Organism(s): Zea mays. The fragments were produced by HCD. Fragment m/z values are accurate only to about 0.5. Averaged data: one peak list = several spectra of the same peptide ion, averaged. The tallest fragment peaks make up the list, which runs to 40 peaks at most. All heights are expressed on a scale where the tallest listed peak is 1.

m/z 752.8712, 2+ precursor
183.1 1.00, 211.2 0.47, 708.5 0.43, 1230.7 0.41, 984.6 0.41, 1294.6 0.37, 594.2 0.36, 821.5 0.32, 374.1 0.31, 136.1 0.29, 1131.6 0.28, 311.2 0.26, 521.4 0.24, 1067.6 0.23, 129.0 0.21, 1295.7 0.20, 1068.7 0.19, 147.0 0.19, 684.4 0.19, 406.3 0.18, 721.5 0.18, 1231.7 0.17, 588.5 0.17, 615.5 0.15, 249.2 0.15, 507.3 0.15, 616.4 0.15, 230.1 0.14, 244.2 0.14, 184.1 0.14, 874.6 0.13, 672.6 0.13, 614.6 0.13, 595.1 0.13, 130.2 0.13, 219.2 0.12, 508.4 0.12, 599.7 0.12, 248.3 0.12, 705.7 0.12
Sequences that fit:
  PIYM[Oxidation]YINSTGTTK, near certain, 99%
Theoretical neutral mass: 1503.7279 Da | Residues whose order the peaks leave open: P1-I2, G10-T11
Identified fragments: a2 = 183.1; b2 = 211.2; y7 = 708.5; y9 = 984.6; y11 = 1294.6; y6 = 594.2; y8 = 821.5; b3 = 374.1; Y immonium = 136.1; y10 = 1131.6; b4 = 521.4; y1-H2O = 129.0; y11 isotope = 1295.7; y1 = 147.0; b5 = 684.4; y4 = 406.3; y5 = 507.3; y2-H2O = 230.1; y6 isotope = 595.1; y2 = 248.3